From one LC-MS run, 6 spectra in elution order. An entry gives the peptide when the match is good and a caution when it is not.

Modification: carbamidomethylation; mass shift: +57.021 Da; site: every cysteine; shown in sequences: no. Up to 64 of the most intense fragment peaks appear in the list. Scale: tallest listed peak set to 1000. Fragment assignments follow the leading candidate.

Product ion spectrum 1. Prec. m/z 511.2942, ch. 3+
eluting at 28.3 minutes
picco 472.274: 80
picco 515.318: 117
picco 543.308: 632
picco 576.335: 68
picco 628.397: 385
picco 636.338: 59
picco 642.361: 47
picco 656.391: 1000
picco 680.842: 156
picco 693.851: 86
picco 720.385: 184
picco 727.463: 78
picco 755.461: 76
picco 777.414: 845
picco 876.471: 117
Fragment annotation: b4 472.27, b5 543.31, y5 576.34, a6 628.40, b6 656.39, y7 720.39, a7 727.46, b7 755.46, y8 777.41, y9 876.47
ID: RPFAAIVGGSKVSS[+27.9949]K 10% / RPFAAIVGGSKVS[+27.9949]SK 10% / RPFAAIVGGSK[+27.9949]VSSK 5% / RPFAAIVGGS[+27.9949]KVSSK 5%

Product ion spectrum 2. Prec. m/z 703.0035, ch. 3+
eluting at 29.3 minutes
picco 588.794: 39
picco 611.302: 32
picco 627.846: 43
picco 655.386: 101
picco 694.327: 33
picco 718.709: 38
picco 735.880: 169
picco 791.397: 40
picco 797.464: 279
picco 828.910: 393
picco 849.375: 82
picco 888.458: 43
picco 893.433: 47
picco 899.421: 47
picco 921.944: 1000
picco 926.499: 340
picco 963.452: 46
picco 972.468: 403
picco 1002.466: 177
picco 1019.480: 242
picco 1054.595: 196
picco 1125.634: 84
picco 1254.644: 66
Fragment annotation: none
ID: unassigned

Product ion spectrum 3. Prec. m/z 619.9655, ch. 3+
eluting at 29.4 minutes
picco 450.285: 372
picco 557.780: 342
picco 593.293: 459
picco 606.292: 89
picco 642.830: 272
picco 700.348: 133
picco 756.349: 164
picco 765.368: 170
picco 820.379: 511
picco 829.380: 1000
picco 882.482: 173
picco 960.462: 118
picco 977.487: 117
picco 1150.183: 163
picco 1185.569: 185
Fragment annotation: y3 450.29, y9^2 557.78, y10^2 593.29, y11^2 642.83, y12^2 700.35, y13-NH3^2 756.35, y14-H2O^2 820.38, y14^2 829.38, y8-NH3 960.46, y8 977.49, y10 1185.57
ID: SLEEDVAHH[+15.9949]TTGDFRK 35%

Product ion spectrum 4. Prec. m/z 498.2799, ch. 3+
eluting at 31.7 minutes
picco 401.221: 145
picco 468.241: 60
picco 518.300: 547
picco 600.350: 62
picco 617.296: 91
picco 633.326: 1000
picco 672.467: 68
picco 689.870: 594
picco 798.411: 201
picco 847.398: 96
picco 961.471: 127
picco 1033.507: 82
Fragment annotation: y4 468.24, y9^2 518.30, y11^2 633.33, y12^2 689.87
ID: LIDDVRQALYASK picked at isotope +1 90%
Calculated monoisotopic mass: 1490.8093 Da
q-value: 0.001

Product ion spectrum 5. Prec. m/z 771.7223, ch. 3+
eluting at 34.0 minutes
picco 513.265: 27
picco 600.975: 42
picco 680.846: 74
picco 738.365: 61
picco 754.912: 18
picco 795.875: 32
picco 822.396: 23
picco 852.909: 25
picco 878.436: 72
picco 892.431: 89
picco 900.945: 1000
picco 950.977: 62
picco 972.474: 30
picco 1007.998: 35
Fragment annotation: b5 513.27, y11^2 680.85, y12^2 738.37, y13^2 795.88, y15-NH3^2 892.43, y15^2 900.95
ID: ADLNVPLDDNQT[+27.9949]ITDDTRIR 10% / ADLNVPLDDNQTIT[+27.9949]DDTRIR 10% / ADLNVPLDDNQTITDDT[+27.9949]RIR 10%

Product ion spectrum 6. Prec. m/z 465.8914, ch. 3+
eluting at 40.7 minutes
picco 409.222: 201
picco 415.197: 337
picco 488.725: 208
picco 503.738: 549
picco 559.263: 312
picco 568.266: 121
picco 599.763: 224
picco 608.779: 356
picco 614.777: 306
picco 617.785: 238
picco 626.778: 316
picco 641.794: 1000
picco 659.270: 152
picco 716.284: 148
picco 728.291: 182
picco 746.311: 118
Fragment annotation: y3 409.22, y8^2 503.74, y10^2 641.79, y6 746.31
ID: IFEFLSPEFSR + an aluminium ion in place of three protons (+23.958 Da) (site open) 90%

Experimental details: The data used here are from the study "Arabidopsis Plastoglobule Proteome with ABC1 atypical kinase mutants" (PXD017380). Sample from Arabidopsis thaliana. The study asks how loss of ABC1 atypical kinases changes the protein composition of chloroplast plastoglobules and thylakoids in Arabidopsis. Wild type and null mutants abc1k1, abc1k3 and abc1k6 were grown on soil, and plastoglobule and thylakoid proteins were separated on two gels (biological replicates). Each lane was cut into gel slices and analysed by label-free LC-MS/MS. Sample details: strain: Col-0; time: 2.5 weeks growth; medium: soil, 16 hour photoperiod. The digestion used trypsin. Instrument of acquisition: Q Exactive.